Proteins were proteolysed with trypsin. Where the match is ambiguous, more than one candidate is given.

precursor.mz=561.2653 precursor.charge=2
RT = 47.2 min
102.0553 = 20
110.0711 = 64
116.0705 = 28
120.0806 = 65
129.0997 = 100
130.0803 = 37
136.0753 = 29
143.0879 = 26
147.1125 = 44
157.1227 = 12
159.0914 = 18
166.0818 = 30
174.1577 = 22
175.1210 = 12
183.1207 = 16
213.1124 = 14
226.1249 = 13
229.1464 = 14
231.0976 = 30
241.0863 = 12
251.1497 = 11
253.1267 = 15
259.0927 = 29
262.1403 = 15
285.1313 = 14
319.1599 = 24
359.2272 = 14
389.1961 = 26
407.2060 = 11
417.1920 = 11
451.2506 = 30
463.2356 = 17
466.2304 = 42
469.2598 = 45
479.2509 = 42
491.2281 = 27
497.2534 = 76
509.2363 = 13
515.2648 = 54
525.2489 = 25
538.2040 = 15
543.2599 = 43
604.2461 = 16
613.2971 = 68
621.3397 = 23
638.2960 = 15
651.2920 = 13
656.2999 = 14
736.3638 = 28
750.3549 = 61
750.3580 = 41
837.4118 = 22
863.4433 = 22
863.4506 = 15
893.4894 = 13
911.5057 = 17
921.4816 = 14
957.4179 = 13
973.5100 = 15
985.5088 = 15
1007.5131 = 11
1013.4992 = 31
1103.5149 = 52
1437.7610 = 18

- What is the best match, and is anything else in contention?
  EEIHFFGDK
Posterior probability: 99%

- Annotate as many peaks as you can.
  613.30 (y5); 120.08 (Imm-F); 110.07 (Imm-H); 147.11 (y1); 466.23 (y4); 750.36 (y6); 231.10 (a2); 259.09 (b2); 491.23 (b4-18); 319.16 (y3); 863.44 (y7); 102.06 (a1); 262.14 (y2); 638.30 (b5-18); 656.30 (b5); 957.42 (b8-18); 509.24 (b4)

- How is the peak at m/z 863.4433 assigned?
  For m/z 863.4433, the assignment is y7: the last 7 residues (IHFFGDK), charge 1+.

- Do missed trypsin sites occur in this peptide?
  No missed sites.

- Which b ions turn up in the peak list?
  b2, b4 and b5.